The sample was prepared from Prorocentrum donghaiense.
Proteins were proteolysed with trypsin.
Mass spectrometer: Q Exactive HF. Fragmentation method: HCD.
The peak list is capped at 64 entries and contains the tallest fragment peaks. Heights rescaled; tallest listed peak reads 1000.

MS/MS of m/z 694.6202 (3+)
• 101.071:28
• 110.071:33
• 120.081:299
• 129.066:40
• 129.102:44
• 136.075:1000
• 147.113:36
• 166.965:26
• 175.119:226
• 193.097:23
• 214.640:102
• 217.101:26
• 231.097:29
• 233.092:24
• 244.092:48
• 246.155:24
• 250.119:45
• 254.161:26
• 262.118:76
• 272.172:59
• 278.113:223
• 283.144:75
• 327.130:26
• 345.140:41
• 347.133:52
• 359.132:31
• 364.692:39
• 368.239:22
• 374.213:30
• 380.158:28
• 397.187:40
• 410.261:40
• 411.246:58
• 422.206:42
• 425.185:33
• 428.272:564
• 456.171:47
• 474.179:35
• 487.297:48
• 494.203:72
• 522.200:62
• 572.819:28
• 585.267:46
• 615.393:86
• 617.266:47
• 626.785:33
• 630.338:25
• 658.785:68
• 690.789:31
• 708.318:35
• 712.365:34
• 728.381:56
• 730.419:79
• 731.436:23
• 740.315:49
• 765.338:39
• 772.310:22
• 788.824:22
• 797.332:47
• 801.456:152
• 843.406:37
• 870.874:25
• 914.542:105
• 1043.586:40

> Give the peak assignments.
immonium F = 120.081, immonium Y = 136.075, y1 = 175.119, y3²⁺ = 214.640, a3 = 250.119, PR internal = 254.161, FN internal = 262.118, b3 = 278.113, NDP internal = 327.130, y6²⁺ = 364.692, a4 = 397.187, y3-H2O = 410.261, y3-NH3 = 411.246, y7²⁺ = 422.206, b4 = 425.185, y3 = 428.272, b5-NH3 = 522.200, y11-CH4SO²⁺ = 585.267, y11²⁺ = 617.266, y12-CH4SO²⁺ = 658.785, y12²⁺ = 690.789, y6 = 728.381, y13-CH4SO²⁺ = 740.315, y13²⁺ = 772.310, y7 = 843.406

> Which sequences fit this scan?
GGYFNYM(ox)GM(ox)ADDANDPRR [0.99]

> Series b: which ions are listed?
b3 and b4.